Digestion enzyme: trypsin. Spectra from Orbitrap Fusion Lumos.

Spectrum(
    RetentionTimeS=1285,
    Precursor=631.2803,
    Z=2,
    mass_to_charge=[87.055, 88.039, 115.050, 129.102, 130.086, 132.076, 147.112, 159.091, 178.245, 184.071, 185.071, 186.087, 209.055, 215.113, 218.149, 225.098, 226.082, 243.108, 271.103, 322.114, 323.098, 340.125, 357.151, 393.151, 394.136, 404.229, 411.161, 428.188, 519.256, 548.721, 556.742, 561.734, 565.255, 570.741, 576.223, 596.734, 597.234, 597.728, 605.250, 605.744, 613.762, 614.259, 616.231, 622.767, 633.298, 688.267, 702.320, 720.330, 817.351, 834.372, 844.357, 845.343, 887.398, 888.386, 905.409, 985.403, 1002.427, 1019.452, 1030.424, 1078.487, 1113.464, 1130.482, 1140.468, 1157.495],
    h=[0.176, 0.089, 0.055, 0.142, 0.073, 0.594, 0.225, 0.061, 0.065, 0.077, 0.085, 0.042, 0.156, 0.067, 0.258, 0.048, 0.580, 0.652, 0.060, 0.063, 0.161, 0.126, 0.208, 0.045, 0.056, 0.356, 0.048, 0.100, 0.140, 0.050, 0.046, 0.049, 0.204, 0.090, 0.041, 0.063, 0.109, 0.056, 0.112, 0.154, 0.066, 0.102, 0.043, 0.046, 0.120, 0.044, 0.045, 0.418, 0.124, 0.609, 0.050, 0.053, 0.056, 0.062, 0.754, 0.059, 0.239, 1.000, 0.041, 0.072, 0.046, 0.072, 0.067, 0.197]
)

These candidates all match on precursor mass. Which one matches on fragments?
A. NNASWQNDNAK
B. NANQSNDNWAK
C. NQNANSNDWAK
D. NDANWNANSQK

C: NQNANSNDWAK. Matches among the b and y ions: 2 for A, 7 for B, 12 for C and 1 for D.

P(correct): 99%
Peak assignments: 87.055 [a1]; 88.039 [imm(D)]; 129.102 [y1-H2O]; 130.086 [y1-NH3]; 147.112 [y1]; 159.091 [imm(W)]; 186.087 [int NA]; 215.113 [a2]; 218.149 [y2]; 225.098 [b2-H2O]; 226.082 [b2-NH3]; 243.108 [b2]; 340.125 [b3-NH3]; 357.151 [b3]; 404.229 [y3]; 411.161 [b4-NH3]; 428.188 [b4]; 519.256 [y4]; 565.255 [y10-H2O++]; 622.767 [parent-NH3++]; 633.298 [y5]; 702.320 [y6-H2O]; 720.330 [y6]; 817.351 [y7-NH3]; 834.372 [y7]; 887.398 [y8-H2O]; 888.386 [y8-NH3]; 905.409 [y8]; 1002.427 [y9-NH3]; 1019.452 [y9]; 1130.482 [y10-NH3]